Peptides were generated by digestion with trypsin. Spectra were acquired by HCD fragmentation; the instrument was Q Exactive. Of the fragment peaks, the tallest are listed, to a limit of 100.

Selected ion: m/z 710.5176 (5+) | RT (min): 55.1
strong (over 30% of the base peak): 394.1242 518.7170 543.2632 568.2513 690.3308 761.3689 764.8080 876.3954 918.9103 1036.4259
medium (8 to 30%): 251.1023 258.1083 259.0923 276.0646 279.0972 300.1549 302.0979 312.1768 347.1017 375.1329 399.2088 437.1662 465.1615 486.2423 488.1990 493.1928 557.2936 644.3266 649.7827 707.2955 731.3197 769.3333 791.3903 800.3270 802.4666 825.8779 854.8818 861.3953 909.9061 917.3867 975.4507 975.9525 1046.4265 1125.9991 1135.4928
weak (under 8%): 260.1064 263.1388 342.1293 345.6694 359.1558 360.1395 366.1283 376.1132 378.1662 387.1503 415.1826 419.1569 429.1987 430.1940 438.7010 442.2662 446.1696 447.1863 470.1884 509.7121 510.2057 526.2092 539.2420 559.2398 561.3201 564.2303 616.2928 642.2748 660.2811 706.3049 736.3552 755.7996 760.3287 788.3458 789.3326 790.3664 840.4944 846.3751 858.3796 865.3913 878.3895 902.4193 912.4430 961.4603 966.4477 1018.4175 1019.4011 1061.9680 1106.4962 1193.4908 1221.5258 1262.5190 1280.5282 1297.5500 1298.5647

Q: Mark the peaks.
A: 312.1768 y2 +HR, 399.2088 y3 +S, 486.2423 y4 +S, 543.2632 y5 +G, 690.3308 y6 +F, 345.6694 y6++, 761.3689 y7 +A, 876.3954 y8 +D, 438.7010 y8++, 1036.4259 y9 +C(+57.02), 518.7170 y9++, 1135.4928 y10 +V, 568.2513 y10++, 1298.5647 y11 +Y, 649.7827 y11++, 707.2955 y12++ +D, 764.8080 y13++ +D, 510.2057 y13+++, 800.3270 y14++ +A, 258.1083 b3 +GAE, 387.1503 b4 +E, 488.1990 b5 +T, 616.2928 b6 +K, 731.3197 b7 +N(+0.98), 788.3458 b8 +G, 917.3867 b9 +E, 1046.4265 b10 +E, 1193.4908 b11 +F, 1280.5282 b12 +S, 769.3333 b14++ +KE, 825.8779 b15++ +L, 861.3953 b16++ +A, 918.9103 b17++ +D, 975.4507 b18++ +L, 1125.9991 b21++ +ADD, 858.3796 y8-H2O, 1018.4175 y9-H2O, 1019.4011 y9-NH3, 509.7121 y9-H2O++, 559.2398 y10-H2O++, 755.7996 y13-H2O++, 1061.9680 y19-H2O++, 470.1884 b5-H2O, 1262.5190 b12-H2O, 760.3287 b14-H2O++, 909.9061 b17-H2O++, 966.4477 b18-H2O++, 359.1558 a4, 251.1023 DY-CO internal, 259.0923 EE internal, 260.1064 VC(+57.02) internal, 263.1388 YV internal, 276.0646 C(+57.02)D internal, 279.0972 DY internal, 300.1549 LAD internal, 302.0979 N(+0.98)GE internal, 342.1293 EET-H2O internal, 347.1017 C(+57.02)DA internal, 360.1395 EET internal, 375.1329 VC(+57.02)D internal, 378.1662 DYV internal, 394.1242 DDY internal, 415.1826 DLAD internal, 429.1987 ELAD internal, 430.1940 KN(+0.98)GE internal, 442.2662 KELA internal, 446.1696 VC(+57.02)DA internal, 465.1615 ADDY internal, 493.1928 EEFS internal, 975.9525 b18++ isotope

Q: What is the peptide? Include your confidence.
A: GAEETKN(+0.98)GEEFSKELADLADDYVC(+57.02)DAFGSSHR (99%)

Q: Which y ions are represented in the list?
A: y2, y3, y4, y5, y6, y7, y8, y9, y10, y11, y12, y13 and y14.

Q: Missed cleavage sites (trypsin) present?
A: 2 in total, after K6 and K13.

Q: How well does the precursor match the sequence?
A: The expected m/z is 710.5137, making the error +5.5 ppm.